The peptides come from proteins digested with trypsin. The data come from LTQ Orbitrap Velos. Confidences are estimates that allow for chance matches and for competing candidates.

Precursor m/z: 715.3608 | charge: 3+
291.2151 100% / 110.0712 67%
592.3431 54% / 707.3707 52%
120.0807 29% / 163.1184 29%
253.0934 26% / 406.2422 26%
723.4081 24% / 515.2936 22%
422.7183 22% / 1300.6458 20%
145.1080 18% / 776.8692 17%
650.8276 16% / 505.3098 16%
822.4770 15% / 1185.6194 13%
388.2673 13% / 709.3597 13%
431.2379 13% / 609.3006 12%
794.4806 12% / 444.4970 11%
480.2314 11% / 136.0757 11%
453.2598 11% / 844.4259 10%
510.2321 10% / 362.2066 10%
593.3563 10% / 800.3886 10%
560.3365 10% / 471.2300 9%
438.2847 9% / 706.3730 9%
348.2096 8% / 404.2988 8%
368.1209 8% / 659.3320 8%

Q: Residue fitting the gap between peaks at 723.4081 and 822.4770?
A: Gap of 99.0689 observed, consistent with residue mass 99.0684 for valine (V).

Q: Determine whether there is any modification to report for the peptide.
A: Yes, the peptide is modified: an iTRAQ 4-plex tag on the N-terminus and an iTRAQ 4-plex tag on K16.

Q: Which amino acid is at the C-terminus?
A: Lysine, K.

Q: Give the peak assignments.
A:
y1	291.2151
y2	406.2422
y4	592.3431
y5	707.3707
y6	844.4259
y6 2+	422.7183
y7 2+	480.2314
b5	723.4081
b5 2+	362.2066
b6	822.4770
b9	1185.6194
b10	1300.6458
b10 2+	650.8276
b12 2+	776.8692
y7-H2O 2+	471.2300
b7-H2O 2+	453.2598
a6	794.4806
precursor-H2O 3+	709.3597
DH internal	253.0934
DDH internal	368.1209
imm(H)	110.0712
imm(F)	120.0807
intact tag	145.1080
y4 iso1	593.3563

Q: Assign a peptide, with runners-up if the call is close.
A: [iTRAQ4plex]-RGFAFVTFDDHDSVDK[iTRAQ4plex]
Conf.: 99%
Could also be: none found